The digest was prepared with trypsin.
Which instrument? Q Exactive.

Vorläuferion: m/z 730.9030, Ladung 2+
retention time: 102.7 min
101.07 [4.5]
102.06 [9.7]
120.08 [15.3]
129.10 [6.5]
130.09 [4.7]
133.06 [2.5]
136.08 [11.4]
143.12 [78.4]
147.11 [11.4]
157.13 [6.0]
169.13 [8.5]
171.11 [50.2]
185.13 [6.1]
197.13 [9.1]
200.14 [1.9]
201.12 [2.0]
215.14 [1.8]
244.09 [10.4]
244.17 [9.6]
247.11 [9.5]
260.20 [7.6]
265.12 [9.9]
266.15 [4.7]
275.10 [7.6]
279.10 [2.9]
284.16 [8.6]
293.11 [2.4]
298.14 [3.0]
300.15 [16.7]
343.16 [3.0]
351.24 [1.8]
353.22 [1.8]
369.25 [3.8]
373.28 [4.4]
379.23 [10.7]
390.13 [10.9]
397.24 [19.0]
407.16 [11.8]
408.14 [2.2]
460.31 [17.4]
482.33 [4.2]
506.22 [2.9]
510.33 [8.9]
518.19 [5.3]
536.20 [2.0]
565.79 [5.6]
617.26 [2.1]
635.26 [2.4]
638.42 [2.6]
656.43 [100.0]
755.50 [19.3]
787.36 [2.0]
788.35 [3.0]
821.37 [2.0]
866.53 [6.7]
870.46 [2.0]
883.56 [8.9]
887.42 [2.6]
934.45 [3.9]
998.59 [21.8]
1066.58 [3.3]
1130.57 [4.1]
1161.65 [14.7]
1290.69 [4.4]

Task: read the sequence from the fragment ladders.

The 2+ precursor ion, m/z 730.9030, has neutral mass 1459.791 Da.

y fragments, read from the C-terminus, starting with one water and one proton (19.018):
y1 147.11: +128.09 = K
y2 260.20: +113.09 = L/I
y3 373.28: +113.08 = L/I
y4 460.31: +87.03 = S
y6 656.43: +196.12 = a gap (could be P + V, in either order)
y7 755.50: +99.07 = V
y8 883.56: +128.06 = Q
y9 998.59: +115.03 = D
y10 1161.65: +163.06 = Y
y11 1290.69: +129.04 = E
Remaining mass between the last y ion and MH+: 170.11 = a gap (could be A + V, or G + L/I, in either order)

Stepping through the b ions from the N-terminus, beginning from a proton (1.007):
b2 171.11: +170.10 = a gap (could be A + V, or G + L/I, in either order)
b3 300.15: +129.04 = E

So far the sequence reads [170.10 Da]EYDQV[196.12 Da]SLLK, with masses in place of the unread parts. Leu and Ile weigh the same, so both are written L.

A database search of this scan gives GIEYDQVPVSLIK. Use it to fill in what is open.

The gap of 170.10 is GI, calculated 170.106.
The gap of 196.12 is PV, calculated 196.121.
Total: 1459.792 Da calculated, 1459.791 Da from the precursor.

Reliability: 0.99
Peak assignments: [(147.11, "y1"), (260.20, "y2"), (373.28, "y3"), (460.31, "y4"), (656.43, "y6"), (755.50, "y7"), (883.56, "y8"), (998.59, "y9"), (1161.65, "y10"), (1290.69, "y11"), (171.11, "b2"), (300.15, "b3"), (129.10, "y1-H2O"), (130.09, "y1-NH3"), (638.42, "y6-H2O"), (369.25, "y7-H2O++"), (866.53, "y8-NH3"), (787.36, "b7-H2O"), (788.35, "b7-NH3"), (143.12, "a2"), (169.13, "internal VP-CO"), (197.13, "internal VP"), (201.12, "internal SL"), (244.09, "internal DQ"), (265.12, "internal EY-CO"), (266.15, "internal PVS-H2O"), (275.10, "internal EY-H2O"), (279.10, "internal YD"), (284.16, "internal PVS"), (293.11, "internal EY"), (343.16, "internal DQV"), (397.24, "internal PVSL"), (407.16, "internal YDQ"), (506.22, "internal YDQV"), (510.33, "internal PVSLI"), (536.20, "internal EYDQ"), (101.07, "imm Q"), (102.06, "imm E"), (136.08, "imm Y")]